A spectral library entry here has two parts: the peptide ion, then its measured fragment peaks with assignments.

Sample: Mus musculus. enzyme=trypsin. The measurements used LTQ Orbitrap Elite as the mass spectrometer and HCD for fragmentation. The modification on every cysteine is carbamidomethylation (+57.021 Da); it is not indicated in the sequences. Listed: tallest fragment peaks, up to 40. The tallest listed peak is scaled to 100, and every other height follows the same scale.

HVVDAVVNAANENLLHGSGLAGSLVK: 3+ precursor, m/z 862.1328
110.071 <57%> [imm. H]; 120.081 <19%>
129.102 <13%> [y1-H2O]; 130.086 <10%> [y1-NH3]
136.075 <12%>; 138.066 <8%>
147.113 <21%> [y1]; 164.118 <12%>
181.530 <12%>; 186.087 <9%> [int. NA]
209.140 <100%> [a2]; 214.119 <8%> [int. VN]
215.101 <8%> [int. VD]; 226.118 <13%> [b4^2+]
237.134 <89%> [b2]; 244.093 <8%> [int. NE]
244.128 <18%>; 246.182 <16%> [y2]
286.140 <28%> [int. VDA]; 318.192 <26%> [b3-H2O]
336.204 <12%> [b3]; 341.182 <46%>
357.218 <9%>; 385.207 <20%> [int. VVDA]
451.230 <9%> [b4]; 503.322 <9%> [y5]
513.295 <8%> [y11^2+]; 522.268 <26%> [b5]
621.335 <42%> [b6]; 720.406 <15%> [b7]
831.484 <14%> [y9]; 888.516 <38%> [y10]
976.517 <11%> [b10]; 982.541 <11%> [y20^2+]
1025.573 <40%> [y11]; 1138.660 <19%> [y12]
1175.145 <8%>; 1365.778 <7%> [y14]
1608.879 <8%> [y16]; 1680.921 <10%>
Est. probability: 99%